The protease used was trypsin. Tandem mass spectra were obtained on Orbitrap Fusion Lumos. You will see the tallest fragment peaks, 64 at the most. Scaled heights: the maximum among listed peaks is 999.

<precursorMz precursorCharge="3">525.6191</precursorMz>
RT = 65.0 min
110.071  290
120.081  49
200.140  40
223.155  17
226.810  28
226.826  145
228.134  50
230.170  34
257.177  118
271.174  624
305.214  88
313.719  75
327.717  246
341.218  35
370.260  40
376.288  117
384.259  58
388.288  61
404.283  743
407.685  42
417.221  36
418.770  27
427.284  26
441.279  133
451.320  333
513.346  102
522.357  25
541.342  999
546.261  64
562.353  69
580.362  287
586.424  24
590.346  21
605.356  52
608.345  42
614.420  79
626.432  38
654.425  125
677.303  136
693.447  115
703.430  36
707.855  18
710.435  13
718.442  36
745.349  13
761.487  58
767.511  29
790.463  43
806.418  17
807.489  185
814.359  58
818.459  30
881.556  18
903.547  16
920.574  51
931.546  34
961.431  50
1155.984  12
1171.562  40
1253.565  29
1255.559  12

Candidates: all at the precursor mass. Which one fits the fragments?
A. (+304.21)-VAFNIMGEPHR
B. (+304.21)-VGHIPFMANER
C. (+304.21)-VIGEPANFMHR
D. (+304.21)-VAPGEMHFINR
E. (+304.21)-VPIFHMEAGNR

E = (+304.21)-VPIFHMEAGNR. b and y ions matched: 2 for A, 2 for B, 3 for C, 2 for D and 10 for E.

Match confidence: near certain, 99%
Peak labels:
m/z 417.221: y4
m/z 546.261: y5 +E
m/z 677.303: y6 +M
m/z 814.359: y7 +H
m/z 407.685: y7^2
m/z 961.431: y8 +F
m/z 1171.562: y10 +PI
m/z 404.283: b1 +(+304.21)-V
m/z 614.420: b3 +PI
m/z 761.487: b4 +F
m/z 376.288: a1
m/z 586.424: a3
m/z 110.071: H immonium
m/z 120.081: F immonium
m/z 305.214: tag ion
Another precursor seems to contribute: (+304.21)-VHIINLEK(+304.21)/3 at m/z 525.34, with y1 451.320, b2 541.342, y2 580.362, b3 654.425, y3 693.447, b4 767.511, y4 807.489, b5 881.556, y5 920.574